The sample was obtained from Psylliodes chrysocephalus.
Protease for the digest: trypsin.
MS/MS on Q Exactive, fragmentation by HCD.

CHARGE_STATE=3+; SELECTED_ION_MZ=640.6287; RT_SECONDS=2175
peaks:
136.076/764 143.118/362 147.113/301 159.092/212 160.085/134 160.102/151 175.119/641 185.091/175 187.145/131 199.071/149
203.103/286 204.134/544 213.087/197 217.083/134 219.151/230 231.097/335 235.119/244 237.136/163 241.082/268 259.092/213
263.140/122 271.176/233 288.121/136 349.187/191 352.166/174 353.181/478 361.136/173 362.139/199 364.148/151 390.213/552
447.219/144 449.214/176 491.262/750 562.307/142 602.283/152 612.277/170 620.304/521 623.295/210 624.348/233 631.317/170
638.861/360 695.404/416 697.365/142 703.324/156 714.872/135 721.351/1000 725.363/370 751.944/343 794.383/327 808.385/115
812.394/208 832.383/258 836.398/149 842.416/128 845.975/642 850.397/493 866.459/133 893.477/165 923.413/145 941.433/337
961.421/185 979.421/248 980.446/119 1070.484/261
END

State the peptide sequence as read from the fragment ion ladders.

The 3+ precursor ion, m/z 640.6287, has neutral mass 1918.864 Da.

With water plus a proton (19.018) as the starting point, the y ladder from the C-terminus reads:
y1 147.113: +128.095 = K
y2 204.134: +57.021 = G
y3 390.213: +186.079 = W
y4 491.262: +101.049 = T
y5 620.304: +129.042 = E
y6 721.351: +101.047 = T
y7 850.397: +129.046 = E
Final y -> MH+: 1069.47 = an unresolved gap

Take a proton (1.007) as the start and read the b series from the N-terminus:
b? 725.363: +724.356 = an unresolved gap
b? 812.394: +87.031 = S
b? 941.433: +129.039 = E
b? 1070.484: +129.051 = E

These singly charged ions give only part of the sequence: {724.356}SEEETETWGK.

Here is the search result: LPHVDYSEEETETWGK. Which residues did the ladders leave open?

724.356 Da is LPHVDY, whose residues add up to 724.354.
Calculated mass 1918.858 Da; observed 1918.864 Da.

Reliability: 99%
Peak identities:
imm(Y)	136.08
y1	147.11
imm(W)	159.09
internal SE-H2O	199.07
internal ET-CO	203.10
y2	204.13
internal ET-H2O	213.09
internal SE	217.08
internal ET	231.10
internal PH	235.12
internal HV	237.14
internal EE-H2O	241.08
internal EE	259.09
y3	390.21
internal PHVD	449.21
y4	491.26
internal PHVDY	612.28
y5	620.30
a6	697.37
y6	721.35
b6	725.36
b7-H2O	794.38
b7	812.39
y7-H2O	832.38
y7	850.40
b8	941.43
y8-H2O	961.42
b9	1070.48